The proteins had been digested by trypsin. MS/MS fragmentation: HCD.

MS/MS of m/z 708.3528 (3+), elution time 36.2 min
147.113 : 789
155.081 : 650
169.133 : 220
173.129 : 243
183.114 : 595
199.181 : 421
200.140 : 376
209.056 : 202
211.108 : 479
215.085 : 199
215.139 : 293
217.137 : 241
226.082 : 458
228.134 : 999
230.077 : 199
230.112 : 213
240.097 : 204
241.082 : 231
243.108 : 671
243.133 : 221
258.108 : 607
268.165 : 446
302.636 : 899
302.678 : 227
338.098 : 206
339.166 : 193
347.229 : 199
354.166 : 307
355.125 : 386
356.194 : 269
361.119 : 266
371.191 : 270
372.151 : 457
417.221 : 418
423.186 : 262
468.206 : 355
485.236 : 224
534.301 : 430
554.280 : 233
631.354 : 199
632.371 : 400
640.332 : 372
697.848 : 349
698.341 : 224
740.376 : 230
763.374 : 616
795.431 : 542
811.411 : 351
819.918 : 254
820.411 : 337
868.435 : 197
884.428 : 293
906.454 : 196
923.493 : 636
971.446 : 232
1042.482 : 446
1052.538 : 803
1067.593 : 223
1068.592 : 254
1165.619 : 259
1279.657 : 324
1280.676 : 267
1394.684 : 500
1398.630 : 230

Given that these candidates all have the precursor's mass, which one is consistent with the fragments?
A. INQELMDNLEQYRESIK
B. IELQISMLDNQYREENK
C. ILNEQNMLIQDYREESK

INQELMDNLEQYRESIK, listed as A.

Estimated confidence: 99%
Fragment assignments: 147.11 (y1) | 200.14 (a2) | 211.11 (b2-NH3) | 215.14 (internal-EL-CO) | 228.13 (b2) | 230.08 (internal-DN) | 230.11 (internal-QE-CO) | 240.10 (internal-QE-H2O) | 243.11 (internal-NQ) | 243.13 (internal-EL) | 258.11 (internal-QE) | 339.17 (b3-NH3) | 347.23 (y3) | 356.19 (b3) | 361.12 (internal-MDN) | 371.19 (internal-QEL) | 372.15 (internal-NQE) | 468.21 (b4-NH3) | 485.24 (b4) | 632.37 (y5) | 640.33 (y10²⁺) | 697.85 (y11²⁺) | 763.37 (y12²⁺) | 795.43 (y6) | 811.41 (y13-NH3²⁺) | 819.92 (y13²⁺) | 884.43 (y14²⁺) | 906.45 (y7-NH3) | 923.49 (y7) | 1052.54 (y8) | 1165.62 (y9) | 1279.66 (y10) | 1394.68 (y11)